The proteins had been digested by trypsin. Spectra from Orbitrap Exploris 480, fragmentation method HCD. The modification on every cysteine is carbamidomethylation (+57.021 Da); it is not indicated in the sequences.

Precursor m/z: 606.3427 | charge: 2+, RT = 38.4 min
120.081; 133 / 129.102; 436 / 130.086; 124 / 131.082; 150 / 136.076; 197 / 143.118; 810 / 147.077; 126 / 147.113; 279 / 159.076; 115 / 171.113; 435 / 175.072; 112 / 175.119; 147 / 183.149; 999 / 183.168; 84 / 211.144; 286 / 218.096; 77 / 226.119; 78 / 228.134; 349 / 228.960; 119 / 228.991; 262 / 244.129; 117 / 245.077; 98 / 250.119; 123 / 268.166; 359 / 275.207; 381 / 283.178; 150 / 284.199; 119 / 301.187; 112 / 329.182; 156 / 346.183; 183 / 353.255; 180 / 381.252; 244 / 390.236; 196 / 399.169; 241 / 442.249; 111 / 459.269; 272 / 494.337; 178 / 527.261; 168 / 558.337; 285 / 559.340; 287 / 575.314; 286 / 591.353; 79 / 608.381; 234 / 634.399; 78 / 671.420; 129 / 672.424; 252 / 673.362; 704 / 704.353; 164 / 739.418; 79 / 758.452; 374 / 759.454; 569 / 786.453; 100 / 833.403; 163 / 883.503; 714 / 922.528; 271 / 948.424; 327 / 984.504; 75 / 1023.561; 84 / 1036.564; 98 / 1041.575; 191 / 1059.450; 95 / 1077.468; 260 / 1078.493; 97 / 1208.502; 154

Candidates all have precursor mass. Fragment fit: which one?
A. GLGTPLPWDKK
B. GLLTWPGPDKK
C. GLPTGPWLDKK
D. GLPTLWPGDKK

GLGTPLPWDKK, choice A. How many b and y ions match? 11 for A, 6 for B, 7 for C and 6 for D.

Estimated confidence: very high
Peaks accounted for: 143.118 (a2) | 883.503 (y7) | 673.362 (y5) | 129.102 (y1-H2O) | 171.113 (b2) | 275.207 (y2) | 228.134 (b3) | 147.113 (y1) | 399.169 (int. PWD) | 390.236 (y3) | 1041.575 (y9) | 527.261 (int. PWDK) | 329.182 (b4) | 130.086 (y1-NH3) | 301.187 (a4) | 442.249 (y7 2+) | 786.453 (y6) | 1023.561 (y9-H2O)